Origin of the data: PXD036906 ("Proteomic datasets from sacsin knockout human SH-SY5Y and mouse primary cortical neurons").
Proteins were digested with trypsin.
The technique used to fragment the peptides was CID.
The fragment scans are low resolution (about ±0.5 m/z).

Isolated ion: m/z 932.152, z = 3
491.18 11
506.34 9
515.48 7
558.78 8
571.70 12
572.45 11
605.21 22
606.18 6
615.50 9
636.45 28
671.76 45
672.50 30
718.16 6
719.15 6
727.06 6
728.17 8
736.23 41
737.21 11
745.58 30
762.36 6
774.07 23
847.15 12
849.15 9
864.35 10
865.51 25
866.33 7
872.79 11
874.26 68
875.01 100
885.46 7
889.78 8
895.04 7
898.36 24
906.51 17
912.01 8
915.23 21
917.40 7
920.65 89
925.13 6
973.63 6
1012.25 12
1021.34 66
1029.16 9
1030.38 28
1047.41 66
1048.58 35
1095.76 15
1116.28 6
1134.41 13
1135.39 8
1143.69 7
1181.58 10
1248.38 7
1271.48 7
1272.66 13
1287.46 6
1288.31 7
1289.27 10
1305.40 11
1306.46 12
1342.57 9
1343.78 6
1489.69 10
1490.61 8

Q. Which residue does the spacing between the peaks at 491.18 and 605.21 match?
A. Gap 114.03: asparagine (N), residue mass 114.04.

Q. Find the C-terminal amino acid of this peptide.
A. Arginine, written R.

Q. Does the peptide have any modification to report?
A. Yes. On the peptide: a TMT 6/10/11-plex tag on the N-terminus.

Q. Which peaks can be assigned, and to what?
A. 491.18 (y5), 605.21 (y6), 606.18 (y6 isotope), 636.45 (b9++), 671.76 (b10++), 727.06 (y14++), 728.17 (b4), 736.23 (y7), 737.21 (y7 isotope), 762.36 (y15++), 774.07 (b12++), 849.15 (y8), 865.51 (b14-H2O++), 874.26 (b14++), 898.36 (b6-H2O), 973.63 (b16++), 1021.34 (b17-H2O++), 1030.38 (y10-NH3 or b17++), 1047.41 (y10), 1048.58 (y10 isotope), 1095.76 (b18++), 1134.41 (y11), 1135.39 (y11 isotope), 1143.69 (b19-H2O++), 1248.38 (y12), 1271.48 (b9), 1287.46 (y13-H2O), 1305.40 (y13), 1342.57 (b10), 1489.69 (b11), 1490.61 (b11 isotope)

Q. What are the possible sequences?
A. [TMT6plex]-WQALSTLLEAFGNSPTIMNGSATR (prob. 0.99)

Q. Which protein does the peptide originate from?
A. Unconventional myosin-XVIIIa (Myo18a, Q9JMH9), residues 532 to 555.

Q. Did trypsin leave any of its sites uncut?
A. No missed cleavages.